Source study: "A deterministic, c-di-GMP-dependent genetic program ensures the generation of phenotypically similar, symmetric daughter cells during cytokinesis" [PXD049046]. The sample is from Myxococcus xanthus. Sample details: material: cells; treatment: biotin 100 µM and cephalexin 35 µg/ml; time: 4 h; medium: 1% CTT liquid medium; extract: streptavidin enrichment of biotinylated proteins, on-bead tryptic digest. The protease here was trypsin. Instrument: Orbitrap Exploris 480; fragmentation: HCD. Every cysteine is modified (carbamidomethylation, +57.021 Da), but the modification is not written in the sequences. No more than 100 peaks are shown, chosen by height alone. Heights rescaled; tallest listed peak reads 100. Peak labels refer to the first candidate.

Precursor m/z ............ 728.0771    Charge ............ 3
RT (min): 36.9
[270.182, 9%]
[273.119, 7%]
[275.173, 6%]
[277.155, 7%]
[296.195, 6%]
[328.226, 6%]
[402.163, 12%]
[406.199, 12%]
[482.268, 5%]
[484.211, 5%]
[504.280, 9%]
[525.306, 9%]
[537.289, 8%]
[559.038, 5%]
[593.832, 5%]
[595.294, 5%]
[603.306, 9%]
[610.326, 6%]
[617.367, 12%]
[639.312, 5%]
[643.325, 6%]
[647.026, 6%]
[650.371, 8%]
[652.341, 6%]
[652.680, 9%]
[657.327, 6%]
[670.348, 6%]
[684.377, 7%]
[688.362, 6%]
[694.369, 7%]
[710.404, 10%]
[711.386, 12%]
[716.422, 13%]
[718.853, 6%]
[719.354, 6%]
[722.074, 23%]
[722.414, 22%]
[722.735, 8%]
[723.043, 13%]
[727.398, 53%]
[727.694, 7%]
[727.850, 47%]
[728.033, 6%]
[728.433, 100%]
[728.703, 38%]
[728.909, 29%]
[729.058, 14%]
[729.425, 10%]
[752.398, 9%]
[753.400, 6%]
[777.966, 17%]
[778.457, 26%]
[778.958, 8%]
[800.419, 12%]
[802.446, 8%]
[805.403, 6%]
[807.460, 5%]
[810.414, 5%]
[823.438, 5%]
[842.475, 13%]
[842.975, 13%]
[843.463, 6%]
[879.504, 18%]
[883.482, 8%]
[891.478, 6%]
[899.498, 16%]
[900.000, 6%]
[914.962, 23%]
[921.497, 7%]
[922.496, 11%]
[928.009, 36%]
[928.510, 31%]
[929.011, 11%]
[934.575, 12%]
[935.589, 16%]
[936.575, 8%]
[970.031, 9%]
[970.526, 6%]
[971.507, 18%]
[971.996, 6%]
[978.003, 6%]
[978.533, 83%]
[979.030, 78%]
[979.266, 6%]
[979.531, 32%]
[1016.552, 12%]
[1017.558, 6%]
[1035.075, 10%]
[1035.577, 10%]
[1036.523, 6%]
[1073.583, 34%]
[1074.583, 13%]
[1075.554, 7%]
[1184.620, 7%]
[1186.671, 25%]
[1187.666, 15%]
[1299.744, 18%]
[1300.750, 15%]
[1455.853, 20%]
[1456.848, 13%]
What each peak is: 275.17 -> y3 +GAK, 504.28 -> y5 +TQ, 617.37 -> y6 +L, 716.42 -> y7 +V, 879.50 -> y8 +Y, 1016.55 -> y9 +H, 1073.58 -> y10 +G, 537.29 -> y10(2+), 1186.67 -> y11 +L, 593.83 -> y11(2+), 1299.74 -> y12 +L, 650.37 -> y12(2+), 1455.85 -> y14 +GV, 777.97 -> y15(2+) +V, 842.48 -> y16(2+) +E, 899.50 -> y17(2+) +N, 928.01 -> y18(2+) +G, 978.53 -> y19(2+) +T, 1035.08 -> y20(2+) +L, 328.23 -> b3 +LLT, 883.48 -> b9, 970.03 -> y19-NH3(2+), 482.27 -> b5-NH3, 610.33 -> b6-H2O, 722.07 -> precursor-H2O(3+), 270.18 -> int GVL, 273.12 -> int TGN, 402.16 -> int TGNE, 722.41 -> precursor-H2O(3+) M+1, 842.98 -> y16(2+) M+1, 900.00 -> y17(2+) M+1, 928.51 -> y18(2+) M+1, 929.01 -> y18(2+) M+2, 970.53 -> y19-NH3(2+) M+1, 979.03 -> y19(2+) M+1, 979.53 -> y19(2+) M+2, 1017.56 -> y9 M+1, 1035.58 -> y20(2+) M+1, 1074.58 -> y10 M+1, 1187.67 -> y11 M+1, 1300.75 -> y12 M+1, 1456.85 -> y14 M+1
Rank 1: LLTGNEVGVLLGHYVLTQGAK
Assignment confidence: 99%
Theoretical neutral mass: 2181.2158 Da; Intensity explained: 50%; Cleavages seen: 16 of 20; Source protein: Phosphoglucomutase/phosphomannomutase (MXAN_5717, Q1D0G8); Protein positions: 324-344; Neutral mass: 2181.209 Da; Order not shown by the fragments: G8-V9, T17-Q18, G19-K21